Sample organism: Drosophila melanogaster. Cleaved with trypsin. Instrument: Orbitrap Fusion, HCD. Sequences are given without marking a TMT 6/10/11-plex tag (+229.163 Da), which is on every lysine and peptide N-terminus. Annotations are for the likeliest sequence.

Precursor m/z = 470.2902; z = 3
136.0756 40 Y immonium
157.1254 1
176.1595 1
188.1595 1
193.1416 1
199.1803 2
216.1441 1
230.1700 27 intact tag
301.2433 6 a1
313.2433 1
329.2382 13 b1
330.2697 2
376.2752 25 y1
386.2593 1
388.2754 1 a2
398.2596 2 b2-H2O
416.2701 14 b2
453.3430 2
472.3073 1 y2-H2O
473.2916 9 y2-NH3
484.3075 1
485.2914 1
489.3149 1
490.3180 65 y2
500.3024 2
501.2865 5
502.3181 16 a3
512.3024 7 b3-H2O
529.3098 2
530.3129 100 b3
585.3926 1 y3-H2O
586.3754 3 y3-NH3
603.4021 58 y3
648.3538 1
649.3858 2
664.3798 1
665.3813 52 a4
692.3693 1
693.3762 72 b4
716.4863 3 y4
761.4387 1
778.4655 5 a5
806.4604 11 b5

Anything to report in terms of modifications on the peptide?
No reportable modification.

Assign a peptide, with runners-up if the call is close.
1. VSNYIINK (confidence 99%)

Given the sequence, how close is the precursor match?
By calculation the m/z is 470.2903, which means an error of -0.3 ppm.

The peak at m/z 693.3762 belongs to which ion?
The annotation at m/z 693.3762 is b4, which stands for the first 4 residues (VSNY), charge 1+.